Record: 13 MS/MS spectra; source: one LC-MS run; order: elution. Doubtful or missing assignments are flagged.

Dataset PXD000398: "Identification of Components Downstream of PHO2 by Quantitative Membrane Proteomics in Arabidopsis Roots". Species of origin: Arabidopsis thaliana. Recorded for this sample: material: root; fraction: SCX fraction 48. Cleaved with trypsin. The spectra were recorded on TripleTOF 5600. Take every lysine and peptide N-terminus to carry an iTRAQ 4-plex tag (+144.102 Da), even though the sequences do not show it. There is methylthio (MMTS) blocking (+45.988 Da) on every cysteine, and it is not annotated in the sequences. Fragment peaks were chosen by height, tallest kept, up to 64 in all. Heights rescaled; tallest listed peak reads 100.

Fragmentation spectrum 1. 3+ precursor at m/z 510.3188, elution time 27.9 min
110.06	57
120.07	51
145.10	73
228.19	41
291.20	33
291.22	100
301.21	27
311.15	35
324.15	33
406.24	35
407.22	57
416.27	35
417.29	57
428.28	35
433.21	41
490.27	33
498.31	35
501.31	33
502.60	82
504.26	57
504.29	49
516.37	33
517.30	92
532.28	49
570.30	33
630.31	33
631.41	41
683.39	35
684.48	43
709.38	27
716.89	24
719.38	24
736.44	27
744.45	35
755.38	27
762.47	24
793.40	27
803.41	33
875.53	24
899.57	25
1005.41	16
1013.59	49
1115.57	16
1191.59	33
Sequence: KVPATNITAIGR
Match confidence: 80%
Marked peaks: 416.27 (y4); 516.37 (b2); 684.48 (b4); 744.45 (y7); 899.57 (b6); 1013.59 (y10)

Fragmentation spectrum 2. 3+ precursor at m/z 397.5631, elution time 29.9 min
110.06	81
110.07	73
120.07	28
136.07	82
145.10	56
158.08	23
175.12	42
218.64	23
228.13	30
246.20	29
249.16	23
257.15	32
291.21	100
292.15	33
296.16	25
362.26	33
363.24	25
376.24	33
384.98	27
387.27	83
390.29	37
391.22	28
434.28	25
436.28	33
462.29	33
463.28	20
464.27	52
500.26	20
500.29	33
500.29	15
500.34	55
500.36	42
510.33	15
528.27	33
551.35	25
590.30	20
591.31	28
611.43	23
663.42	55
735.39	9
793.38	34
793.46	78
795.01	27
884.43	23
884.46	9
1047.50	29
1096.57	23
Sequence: M(ox)VHYLLVR
Match confidence: 75%
Marked peaks: 110.07 (imm. H); 175.12 (y1); 292.15 (b1); 376.24 (p-CH4SO+++); 387.27 (y3); 391.22 (b2); 500.29 (a3); 500.36 (y4); 528.27 (b3); 663.42 (y5)

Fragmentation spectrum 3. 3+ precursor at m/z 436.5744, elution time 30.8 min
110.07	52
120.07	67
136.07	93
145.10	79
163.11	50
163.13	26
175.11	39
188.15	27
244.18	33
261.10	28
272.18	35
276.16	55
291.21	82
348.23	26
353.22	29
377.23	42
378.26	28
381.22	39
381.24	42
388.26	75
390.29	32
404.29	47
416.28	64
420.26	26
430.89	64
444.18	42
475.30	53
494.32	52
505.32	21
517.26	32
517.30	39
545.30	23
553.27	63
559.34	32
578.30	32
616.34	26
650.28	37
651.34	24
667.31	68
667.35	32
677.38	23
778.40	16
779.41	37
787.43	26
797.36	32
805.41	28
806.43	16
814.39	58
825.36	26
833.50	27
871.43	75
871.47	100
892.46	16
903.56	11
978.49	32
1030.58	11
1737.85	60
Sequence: VHLFNNYTR
Match confidence: 85%
Marked peaks: 244.18 (b1); 276.16 (y2); 381.24 (b2); 430.89 (p-NH3+++); 494.32 (b3); 553.27 (y4); 650.28 (y5-NH3); 667.31 (y5); 797.36 (y6-NH3); 814.39 (y6)

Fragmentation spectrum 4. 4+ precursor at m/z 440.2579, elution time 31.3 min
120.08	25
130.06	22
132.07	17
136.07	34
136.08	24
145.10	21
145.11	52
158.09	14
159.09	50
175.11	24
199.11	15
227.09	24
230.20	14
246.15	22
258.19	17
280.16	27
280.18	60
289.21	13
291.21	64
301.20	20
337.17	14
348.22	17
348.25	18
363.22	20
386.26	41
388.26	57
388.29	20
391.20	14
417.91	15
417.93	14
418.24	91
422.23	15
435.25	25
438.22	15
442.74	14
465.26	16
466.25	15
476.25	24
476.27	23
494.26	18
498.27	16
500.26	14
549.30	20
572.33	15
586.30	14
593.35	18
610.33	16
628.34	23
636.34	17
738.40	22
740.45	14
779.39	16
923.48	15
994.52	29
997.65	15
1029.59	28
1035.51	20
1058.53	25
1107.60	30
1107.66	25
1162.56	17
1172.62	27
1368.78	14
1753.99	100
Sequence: no peptide assigned

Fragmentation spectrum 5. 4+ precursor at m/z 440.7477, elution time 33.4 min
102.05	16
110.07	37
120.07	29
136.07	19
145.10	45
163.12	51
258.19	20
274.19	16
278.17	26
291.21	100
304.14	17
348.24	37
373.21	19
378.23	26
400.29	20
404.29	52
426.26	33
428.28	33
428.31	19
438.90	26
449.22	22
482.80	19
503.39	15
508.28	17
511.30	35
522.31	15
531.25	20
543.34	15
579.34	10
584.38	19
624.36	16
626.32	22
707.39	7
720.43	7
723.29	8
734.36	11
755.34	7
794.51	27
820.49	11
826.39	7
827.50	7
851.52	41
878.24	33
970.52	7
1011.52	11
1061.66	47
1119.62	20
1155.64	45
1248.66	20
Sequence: not identified

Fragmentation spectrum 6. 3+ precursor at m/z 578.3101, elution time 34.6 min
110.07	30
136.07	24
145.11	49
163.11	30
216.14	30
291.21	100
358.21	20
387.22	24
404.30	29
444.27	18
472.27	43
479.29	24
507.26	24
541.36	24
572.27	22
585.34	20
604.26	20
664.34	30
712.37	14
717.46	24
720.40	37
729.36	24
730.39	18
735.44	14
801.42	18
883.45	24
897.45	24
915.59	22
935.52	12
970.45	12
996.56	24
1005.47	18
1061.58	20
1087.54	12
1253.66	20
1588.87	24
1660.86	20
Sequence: AAANEAGANFMHIK
Match confidence: 65%
Marked peaks: 216.14 (b1); 404.30 (y2); 444.27 (a4); 472.27 (b4); 541.36 (y3); 729.36 (b7); 1061.58 (y8)

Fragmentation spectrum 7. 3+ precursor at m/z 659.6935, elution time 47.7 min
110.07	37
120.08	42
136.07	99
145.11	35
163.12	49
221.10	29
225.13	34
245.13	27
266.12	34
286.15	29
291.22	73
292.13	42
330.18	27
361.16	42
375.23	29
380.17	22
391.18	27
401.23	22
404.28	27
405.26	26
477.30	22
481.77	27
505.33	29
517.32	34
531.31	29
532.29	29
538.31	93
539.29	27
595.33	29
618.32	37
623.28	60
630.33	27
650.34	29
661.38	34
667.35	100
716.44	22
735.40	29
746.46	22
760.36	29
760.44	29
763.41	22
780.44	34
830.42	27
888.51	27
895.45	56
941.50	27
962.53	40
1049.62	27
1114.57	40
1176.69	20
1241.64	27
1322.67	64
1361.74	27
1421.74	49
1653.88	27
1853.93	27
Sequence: unknown

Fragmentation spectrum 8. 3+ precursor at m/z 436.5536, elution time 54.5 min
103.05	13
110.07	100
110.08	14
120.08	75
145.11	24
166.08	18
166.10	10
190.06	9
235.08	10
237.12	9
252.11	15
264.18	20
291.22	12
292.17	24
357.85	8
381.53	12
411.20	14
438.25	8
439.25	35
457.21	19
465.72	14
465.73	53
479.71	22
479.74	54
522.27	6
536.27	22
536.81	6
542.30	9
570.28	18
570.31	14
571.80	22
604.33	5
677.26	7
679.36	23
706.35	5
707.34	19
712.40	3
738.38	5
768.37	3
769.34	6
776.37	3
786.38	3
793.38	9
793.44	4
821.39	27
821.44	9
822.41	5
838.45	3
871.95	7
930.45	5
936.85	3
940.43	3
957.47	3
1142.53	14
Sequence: unassigned

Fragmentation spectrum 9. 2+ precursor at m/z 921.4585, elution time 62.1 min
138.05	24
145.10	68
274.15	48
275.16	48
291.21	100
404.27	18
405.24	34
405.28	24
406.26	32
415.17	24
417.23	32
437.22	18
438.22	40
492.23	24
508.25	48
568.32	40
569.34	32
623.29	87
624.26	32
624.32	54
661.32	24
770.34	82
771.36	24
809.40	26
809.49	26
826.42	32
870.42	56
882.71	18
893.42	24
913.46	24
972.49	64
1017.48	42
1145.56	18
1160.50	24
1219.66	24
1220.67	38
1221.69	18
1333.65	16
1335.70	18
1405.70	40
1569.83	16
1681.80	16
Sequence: no confident match

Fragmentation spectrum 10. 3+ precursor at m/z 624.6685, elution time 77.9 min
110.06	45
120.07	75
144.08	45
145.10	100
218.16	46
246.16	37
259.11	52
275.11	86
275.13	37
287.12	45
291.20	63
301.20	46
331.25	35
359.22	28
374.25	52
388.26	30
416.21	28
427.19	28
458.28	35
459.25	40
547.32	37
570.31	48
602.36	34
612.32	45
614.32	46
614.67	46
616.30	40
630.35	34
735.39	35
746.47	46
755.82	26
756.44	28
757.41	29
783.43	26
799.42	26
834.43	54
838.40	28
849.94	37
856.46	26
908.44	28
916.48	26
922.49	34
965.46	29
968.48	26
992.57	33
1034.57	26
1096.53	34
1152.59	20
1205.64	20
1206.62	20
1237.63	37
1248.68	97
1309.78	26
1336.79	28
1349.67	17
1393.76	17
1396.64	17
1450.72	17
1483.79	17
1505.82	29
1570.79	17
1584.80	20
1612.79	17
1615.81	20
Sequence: no peptide assigned

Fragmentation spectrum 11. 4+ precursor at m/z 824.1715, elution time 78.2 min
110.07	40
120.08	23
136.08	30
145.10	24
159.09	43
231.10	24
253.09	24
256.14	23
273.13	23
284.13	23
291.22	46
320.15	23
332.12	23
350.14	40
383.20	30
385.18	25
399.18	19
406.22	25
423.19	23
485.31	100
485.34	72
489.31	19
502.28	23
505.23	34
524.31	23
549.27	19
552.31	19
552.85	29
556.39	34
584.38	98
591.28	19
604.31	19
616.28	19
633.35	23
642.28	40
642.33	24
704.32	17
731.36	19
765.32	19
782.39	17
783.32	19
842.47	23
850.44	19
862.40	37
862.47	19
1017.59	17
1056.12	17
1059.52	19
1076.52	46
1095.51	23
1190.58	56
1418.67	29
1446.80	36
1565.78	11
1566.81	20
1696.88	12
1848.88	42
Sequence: VLGAVPHDLGINDPWFEVNGYTLHNTDR
Match confidence: 85%
Marked peaks: 110.07 (imm. H); 159.09 (imm. W); 485.31 (b4); 505.23 (y4); 552.31 (b10++); 556.39 (a5); 584.38 (b5); 1076.52 (y9); 1190.58 (y10); 1418.67 (y12); 1848.88 (y15)

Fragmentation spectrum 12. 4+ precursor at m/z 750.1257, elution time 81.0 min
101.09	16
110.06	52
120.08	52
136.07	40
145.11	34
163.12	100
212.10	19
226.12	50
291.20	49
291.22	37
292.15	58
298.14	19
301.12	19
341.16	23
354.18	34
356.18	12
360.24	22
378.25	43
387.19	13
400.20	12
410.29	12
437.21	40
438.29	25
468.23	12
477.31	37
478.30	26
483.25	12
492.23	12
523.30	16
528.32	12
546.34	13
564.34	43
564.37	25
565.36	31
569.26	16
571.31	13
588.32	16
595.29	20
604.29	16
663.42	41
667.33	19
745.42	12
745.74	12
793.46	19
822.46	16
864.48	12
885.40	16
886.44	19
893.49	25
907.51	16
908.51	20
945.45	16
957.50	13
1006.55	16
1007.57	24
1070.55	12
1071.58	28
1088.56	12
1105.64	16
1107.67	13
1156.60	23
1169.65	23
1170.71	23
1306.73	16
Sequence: not identified

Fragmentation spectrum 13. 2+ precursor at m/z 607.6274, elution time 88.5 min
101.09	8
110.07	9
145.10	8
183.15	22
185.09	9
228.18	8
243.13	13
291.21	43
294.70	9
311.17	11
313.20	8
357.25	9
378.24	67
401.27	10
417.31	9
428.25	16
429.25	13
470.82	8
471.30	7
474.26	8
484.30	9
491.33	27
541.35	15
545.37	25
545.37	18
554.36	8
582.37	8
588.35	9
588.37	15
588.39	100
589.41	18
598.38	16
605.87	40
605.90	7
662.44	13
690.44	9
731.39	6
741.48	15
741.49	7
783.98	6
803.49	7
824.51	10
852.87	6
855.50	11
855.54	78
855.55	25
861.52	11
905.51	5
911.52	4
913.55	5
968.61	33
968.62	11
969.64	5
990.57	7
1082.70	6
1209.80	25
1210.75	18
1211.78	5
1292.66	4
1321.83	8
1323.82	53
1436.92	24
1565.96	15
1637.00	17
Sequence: unknown
Part of the spectrum fits: KQPVNLIELLEATTPISK, 4+, precursor 607.37. Ions: 378.24 (y2); 491.33 (y3); 588.39 (y4); 741.49 (b4); 861.52 (y7); 968.61 (b6); 1210.75 (b8); 1323.82 (b9); 1436.92 (b10); 1565.96 (b11)